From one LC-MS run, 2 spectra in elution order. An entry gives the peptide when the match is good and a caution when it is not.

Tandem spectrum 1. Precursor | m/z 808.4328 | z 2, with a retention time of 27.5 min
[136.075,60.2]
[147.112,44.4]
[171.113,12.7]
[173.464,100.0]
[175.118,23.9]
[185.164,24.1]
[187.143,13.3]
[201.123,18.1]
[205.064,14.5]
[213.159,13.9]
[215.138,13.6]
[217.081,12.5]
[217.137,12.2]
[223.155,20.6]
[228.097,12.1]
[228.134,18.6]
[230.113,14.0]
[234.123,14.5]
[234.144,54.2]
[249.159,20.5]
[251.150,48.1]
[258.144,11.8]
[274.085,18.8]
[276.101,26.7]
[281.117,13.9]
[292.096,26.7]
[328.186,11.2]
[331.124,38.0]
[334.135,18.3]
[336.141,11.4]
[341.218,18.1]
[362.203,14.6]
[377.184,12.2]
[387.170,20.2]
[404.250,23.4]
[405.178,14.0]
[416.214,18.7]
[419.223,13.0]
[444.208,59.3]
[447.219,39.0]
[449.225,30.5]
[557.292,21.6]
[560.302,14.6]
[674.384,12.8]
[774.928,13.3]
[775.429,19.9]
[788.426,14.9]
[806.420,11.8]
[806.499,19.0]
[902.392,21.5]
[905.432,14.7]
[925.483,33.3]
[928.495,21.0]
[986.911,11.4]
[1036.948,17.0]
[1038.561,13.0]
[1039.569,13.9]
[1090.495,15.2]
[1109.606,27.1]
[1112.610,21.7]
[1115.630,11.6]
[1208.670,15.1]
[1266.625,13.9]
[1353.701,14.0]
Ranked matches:
- GM(ox)SLVALHNGGGVGISK via the M+3 peak [0.99]
Annotated peaks: 147.112: y1 | 205.064: b2 | 228.097: b3-64 | 234.144: y2 | 258.144: int GIS | 274.085: b3-18 | 292.096: b3 | 377.184: a4 | 387.170: b4-18 | 404.250: y4 | 405.178: b4 | 674.384: y8 | 774.928: p-64^2+ | 775.429: p-64^2+ iso1 | 788.426: y9 | 925.483: y10 | 1038.561: y11 | 1039.569: y11 iso1 | 1109.606: y12 | 1208.670: y13 | 1266.625: b14

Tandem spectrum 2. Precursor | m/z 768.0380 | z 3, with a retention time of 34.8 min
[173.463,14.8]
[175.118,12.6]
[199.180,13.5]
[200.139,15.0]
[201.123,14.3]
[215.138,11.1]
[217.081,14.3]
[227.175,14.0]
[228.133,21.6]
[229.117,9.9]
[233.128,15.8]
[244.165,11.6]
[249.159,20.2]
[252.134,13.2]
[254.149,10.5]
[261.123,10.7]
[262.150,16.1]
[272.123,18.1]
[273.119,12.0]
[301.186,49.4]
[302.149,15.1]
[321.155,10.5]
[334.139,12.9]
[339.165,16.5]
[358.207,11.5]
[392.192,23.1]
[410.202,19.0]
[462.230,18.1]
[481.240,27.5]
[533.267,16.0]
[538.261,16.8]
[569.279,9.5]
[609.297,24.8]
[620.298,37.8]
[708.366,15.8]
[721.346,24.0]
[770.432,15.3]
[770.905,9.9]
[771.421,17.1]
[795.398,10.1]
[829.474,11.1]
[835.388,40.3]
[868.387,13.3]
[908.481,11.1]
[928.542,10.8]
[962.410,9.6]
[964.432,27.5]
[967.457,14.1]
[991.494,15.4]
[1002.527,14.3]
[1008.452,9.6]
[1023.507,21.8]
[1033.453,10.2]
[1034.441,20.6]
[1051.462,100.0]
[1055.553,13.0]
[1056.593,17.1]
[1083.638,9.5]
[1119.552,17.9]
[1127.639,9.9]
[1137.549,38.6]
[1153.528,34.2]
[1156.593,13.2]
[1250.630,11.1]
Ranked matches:
- LEHTINN(deam)LGVTTENMTAAESR [0.60]
- LEHTINNLGVTTEN(deam)MTAAESR [0.10]
- LEHTIN(deam)NLGVTTENMTAAESR [0.05]
Annotated peaks under the best match: 175.118: y1 | 215.138: a2 | 262.150: y2 | 462.230: y4 | 481.240: b4 | 533.267: y5 | 708.366: b6

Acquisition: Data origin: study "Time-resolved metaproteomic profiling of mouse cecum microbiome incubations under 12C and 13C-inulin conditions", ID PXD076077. Cecal microbial cells incubated anaerobically at 37 °C in 10-fold diluted Gifu medium with 4 g/l inulin or U-13C-inulin; proteins trypsin-digested; label-free DDA LC-MS/MS on Orbitrap Fusion. For digestion, trypsin was used. Fragmentation: HCD; instrument: Orbitrap Fusion.